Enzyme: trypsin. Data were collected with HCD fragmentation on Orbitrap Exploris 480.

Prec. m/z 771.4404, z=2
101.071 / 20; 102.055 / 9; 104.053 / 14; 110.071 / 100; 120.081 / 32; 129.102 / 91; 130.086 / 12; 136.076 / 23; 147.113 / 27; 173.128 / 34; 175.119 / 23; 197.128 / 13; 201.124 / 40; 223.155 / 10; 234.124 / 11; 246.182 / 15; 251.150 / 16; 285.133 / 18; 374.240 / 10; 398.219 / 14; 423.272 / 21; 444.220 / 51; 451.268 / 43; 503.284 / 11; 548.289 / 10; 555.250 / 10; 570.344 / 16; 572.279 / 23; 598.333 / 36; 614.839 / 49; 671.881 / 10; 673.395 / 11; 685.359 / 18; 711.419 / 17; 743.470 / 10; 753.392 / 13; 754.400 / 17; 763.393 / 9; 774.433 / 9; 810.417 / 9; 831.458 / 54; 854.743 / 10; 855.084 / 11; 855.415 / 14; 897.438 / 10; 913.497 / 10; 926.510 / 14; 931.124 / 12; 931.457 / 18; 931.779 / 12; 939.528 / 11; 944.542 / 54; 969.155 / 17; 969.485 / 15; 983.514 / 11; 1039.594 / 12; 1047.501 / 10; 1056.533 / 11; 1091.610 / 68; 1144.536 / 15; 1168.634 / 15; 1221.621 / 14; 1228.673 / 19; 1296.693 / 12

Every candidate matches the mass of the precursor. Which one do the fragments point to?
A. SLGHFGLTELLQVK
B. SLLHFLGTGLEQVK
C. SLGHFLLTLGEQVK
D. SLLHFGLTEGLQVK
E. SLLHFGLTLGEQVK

The peptide is SLLHFLGTGLEQVK (B). Matched b and y fragment ions: 6 for A, 19 for B, 10 for C, 14 for D and 16 for E.

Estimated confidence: 99%
Ion assignments: 101.071 [imm. Q], 102.055 [imm. E], 110.071 [imm. H], 120.081 [imm. F], 129.102 [y1-H2O], 130.086 [y1-NH3], 147.113 [y1], 173.128 [a2], 201.124 [b2], 223.155 [int. LH-CO], 246.182 [y2], 251.150 [int. LH], 285.133 [int. HF], 374.240 [y3], 398.219 [int. LHF], 423.272 [a4], 451.268 [b4], 503.284 [y4], 570.344 [a5], 598.333 [b5], 614.839 [y11^2], 673.395 [y6], 711.419 [b6], 774.433 [y7], 831.458 [y8], 926.510 [b9], 944.542 [y9], 1039.594 [b10], 1091.610 [y10], 1168.634 [b11], 1228.673 [y11], 1296.693 [b12]